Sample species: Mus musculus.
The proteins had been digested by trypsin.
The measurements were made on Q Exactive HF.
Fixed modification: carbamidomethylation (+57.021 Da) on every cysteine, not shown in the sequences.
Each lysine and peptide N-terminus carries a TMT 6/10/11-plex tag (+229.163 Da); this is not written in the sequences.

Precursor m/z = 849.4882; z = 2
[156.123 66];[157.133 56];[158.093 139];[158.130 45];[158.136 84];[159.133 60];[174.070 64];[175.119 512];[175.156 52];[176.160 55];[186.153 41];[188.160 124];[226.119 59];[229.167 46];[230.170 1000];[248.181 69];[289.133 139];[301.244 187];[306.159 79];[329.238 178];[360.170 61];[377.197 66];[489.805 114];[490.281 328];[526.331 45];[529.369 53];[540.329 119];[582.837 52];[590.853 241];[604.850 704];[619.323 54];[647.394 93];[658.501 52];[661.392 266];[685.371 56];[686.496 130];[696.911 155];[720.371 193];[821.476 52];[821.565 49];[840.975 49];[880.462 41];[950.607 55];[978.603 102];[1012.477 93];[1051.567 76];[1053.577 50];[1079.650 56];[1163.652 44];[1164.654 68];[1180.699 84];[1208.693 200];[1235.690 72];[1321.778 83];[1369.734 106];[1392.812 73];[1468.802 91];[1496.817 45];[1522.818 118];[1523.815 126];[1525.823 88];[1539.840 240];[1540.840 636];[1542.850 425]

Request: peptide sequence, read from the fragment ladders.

The precursor has m/z 849.4882 and charge 2+, which gives a neutral mass of 1696.962 Da.

For the y series, read from the C-terminus and start from water plus a proton (19.018):
y1 175.119: +156.101 = R
y2 306.159: +131.040 = M
y3 377.197: +71.038 = A
y4 490.281: +113.084 = L/I
y5 619.323: +129.042 = E
y6 720.371: +101.048 = T
y8 1012.477: +292.106 = a gap that could be E + Y
y9 1369.734: +357.257 = K(+229.16)
How far from the last y ion to MH+? 328.24 = V with the terminal +229.16

Reading the b ions from the N-terminus, with a proton (1.007) as the start:
b1 329.238: +328.231 = V with the terminal +229.16
b2 686.496: +357.258 = K(+229.16)
b4 978.603: +292.107 = a gap that could be E + Y
b5 1079.650: +101.047 = T
b6 1208.693: +129.043 = E
b7 1321.778: +113.085 = L/I
b8 1392.812: +71.034 = A
Gap from the last b ion to MH+ - H2O: 287.15 = a gap that could be M + R, or T + W

Combined: VK(292.107 Da)TELAMR. These steps give only the mass of each gap. Each L may be isoleucine.

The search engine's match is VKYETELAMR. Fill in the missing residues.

292.107 Da is YE, whose residues add up to 292.106.
Peptide mass: 1696.959 Da (calculated).

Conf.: near certain
Ion assignments:
158.09: y1-NH3
175.12: y1
230.17: whole tag
289.13: y2-NH3
301.24: a1
306.16: y2
329.24: b1
360.17: y3-NH3
377.20: y3
490.28: y4
540.33: b5++
604.85: b6++
619.32: y5
658.50: a2
661.39: b7++
685.37: y9++
686.50: b2
696.91: b8++
720.37: y6
821.57: a3
840.98: prec-NH3++
950.61: a4
978.60: b4
1012.48: y8
1079.65: b5
1180.70: a6
1208.69: b6
1321.78: b7
1369.73: y9
1392.81: b8